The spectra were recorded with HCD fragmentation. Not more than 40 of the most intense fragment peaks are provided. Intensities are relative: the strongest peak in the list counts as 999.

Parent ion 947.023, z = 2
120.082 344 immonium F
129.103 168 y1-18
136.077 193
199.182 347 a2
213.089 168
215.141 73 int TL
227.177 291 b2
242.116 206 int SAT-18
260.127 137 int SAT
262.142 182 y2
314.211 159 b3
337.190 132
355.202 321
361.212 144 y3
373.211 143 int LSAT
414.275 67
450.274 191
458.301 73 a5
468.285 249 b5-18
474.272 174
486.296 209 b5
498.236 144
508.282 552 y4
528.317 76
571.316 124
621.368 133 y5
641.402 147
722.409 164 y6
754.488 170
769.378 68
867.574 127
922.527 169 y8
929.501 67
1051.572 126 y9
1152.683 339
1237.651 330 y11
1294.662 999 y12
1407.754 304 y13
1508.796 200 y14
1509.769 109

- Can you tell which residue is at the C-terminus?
  K, lysine.

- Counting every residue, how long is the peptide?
  18 residues in total.

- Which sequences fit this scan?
  LLSATLGGEESLTIFVDK 99%

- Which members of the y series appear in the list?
  y2, y3, y4, y5, y6, y8, y9, y11, y12, y13 and y14.

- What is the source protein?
  BMP/retinoic acid-inducible neural-specific protein 2 (BRINP2, Q9C0B6), residues 147 to 164 (other genes whose proteins hold it: 1).

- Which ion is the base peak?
  Assignment for m/z 1294.662: y12, i.e. the last 12 residues (GGEESLTIFVDK), charge 1+.